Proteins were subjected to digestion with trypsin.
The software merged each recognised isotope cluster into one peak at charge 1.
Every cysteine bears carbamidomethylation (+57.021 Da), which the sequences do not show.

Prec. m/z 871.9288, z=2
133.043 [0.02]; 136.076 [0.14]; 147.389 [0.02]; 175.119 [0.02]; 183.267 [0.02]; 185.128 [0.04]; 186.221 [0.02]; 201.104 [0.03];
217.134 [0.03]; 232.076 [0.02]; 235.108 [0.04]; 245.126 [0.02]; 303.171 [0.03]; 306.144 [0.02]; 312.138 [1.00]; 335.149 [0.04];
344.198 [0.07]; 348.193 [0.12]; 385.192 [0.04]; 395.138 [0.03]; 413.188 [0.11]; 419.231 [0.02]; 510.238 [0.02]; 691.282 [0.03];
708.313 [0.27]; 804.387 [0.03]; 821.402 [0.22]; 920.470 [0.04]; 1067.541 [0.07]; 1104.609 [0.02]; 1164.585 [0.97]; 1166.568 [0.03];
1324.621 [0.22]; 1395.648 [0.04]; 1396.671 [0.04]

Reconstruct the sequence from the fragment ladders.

Converting the precursor at m/z 871.9288 (2+) to neutral mass gives 1741.843 Da.

y ladder from the C-terminus, baseline water + proton = 19.018:
y1 175.119: +156.101 = R
y2 335.149: +160.030 = C(+57.02)
y? 708.313: +373.164 = a gap of unknown composition
y? 821.402: +113.089 = L/I
y? 920.470: +99.068 = V
y? 1067.541: +147.071 = F
y? 1164.585: +97.044 = P
y? 1324.621: +160.036 = C(+57.02)
y? 1395.648: +71.027 = A
How far from the last y ion to MH+? 347.20 = a gap of unknown composition

The b series is read from the N-terminus and starts from a proton (1.007):
b2 185.128: +184.121 = a mass that would fit A + L/I
b3 348.193: +163.065 = Y
b4 419.231: +71.038 = A

Result: {184.121}YACPFVL{373.164}CR, incomplete where a mass is shown. L is written for L/I.

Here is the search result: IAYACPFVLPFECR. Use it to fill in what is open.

Gap 184.121 -> IA (184.121)
Gap 373.164 -> PFE (373.164)
Its calculated mass is 1741.832 Da, and the precursor gives 1741.843.

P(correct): 90%
Fragment assignments: imm C(cam) 133.043, imm Y 136.076, y1 175.119, b2 185.128, internal-AC 232.076, internal-AY 235.108, internal-AYA 306.144, y2 335.149, internal-PFV 344.198, b3 348.193, internal-YAC 395.138, b4 419.231, y5-17 691.282, y5 708.313, y6-17 804.387, y6 821.402, y7 920.470, y8 1067.541, y9 1164.585, y10 1324.621, y11 1395.648